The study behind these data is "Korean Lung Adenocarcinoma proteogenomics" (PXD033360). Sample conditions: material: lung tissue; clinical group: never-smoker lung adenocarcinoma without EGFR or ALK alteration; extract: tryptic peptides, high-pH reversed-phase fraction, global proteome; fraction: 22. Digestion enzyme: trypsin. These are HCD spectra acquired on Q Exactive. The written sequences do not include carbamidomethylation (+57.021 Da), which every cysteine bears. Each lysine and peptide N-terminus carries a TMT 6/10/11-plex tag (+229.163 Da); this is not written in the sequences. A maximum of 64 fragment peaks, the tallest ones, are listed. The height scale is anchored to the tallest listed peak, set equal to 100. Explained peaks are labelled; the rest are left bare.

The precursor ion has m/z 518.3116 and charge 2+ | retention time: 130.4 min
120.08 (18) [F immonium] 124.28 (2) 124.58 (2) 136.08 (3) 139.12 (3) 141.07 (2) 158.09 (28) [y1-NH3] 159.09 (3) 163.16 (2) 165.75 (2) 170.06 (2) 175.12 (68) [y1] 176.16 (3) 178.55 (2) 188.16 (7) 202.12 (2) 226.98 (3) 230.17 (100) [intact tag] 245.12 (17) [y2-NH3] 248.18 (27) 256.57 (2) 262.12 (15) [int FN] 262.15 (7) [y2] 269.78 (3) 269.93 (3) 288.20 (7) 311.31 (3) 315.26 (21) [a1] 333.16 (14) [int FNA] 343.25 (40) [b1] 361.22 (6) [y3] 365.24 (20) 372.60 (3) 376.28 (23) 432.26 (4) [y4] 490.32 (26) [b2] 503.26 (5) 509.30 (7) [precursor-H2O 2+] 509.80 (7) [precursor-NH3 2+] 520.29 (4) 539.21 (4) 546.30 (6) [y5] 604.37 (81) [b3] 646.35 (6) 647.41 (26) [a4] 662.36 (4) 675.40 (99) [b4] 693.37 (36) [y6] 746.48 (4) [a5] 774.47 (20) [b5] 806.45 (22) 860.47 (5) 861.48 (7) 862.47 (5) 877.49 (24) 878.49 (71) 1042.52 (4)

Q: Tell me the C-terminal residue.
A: R, that is, arginine.

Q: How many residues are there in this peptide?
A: It has 7 residues.

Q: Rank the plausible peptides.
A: {"LFNAVSR": "99%"}

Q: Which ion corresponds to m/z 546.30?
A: The peak at m/z 546.30 comes from y5, that is, the last 5 residues (NAVSR), charge 1+.

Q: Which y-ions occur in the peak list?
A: y1, y2, y3, y4, y5 and y6.

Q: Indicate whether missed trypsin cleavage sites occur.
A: No, none.

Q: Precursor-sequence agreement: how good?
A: The mass error is +1.0 ppm, as the calculated m/z is 518.3111.